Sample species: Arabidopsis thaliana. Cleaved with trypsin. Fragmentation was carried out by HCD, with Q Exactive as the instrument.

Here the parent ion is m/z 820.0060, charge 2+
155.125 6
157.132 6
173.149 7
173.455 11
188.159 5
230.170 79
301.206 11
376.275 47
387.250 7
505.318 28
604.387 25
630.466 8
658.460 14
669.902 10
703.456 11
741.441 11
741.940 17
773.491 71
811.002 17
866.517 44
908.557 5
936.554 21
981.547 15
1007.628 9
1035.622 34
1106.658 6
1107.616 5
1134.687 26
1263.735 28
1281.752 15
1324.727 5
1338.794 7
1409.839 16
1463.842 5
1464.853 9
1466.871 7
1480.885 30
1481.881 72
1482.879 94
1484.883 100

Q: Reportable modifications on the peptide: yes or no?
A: Yes, the peptide bears a TMT 6/10/11-plex tag on the N-terminus, a TMT 6/10/11-plex tag on K2 and a TMT 6/10/11-plex tag on K8.

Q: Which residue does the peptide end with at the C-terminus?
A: K = lysine.

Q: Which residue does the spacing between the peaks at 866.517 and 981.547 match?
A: The residue matching the gap of 115.030 is aspartate (D), residue mass 115.027.

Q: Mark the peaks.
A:
mz,ion
376.275,y1
505.318,y2
604.387,y3
703.456,y4
866.517,y5
981.547,y6
1338.794,y7
669.902,y7++
301.206,b1
658.460,b2
773.491,b3
936.554,b4
1035.622,b5
1134.687,b6
1263.735,b7
630.466,a2
908.557,a4
1007.628,a5
811.002,parent-H2O++
230.170,cleaved tag

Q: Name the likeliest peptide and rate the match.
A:
- (+229.16)-AK(+229.16)DYVVEK(+229.16) (confidence 99%)

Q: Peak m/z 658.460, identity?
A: m/z 658.460, ion b2, the first 2 residues (AK), charge 1+.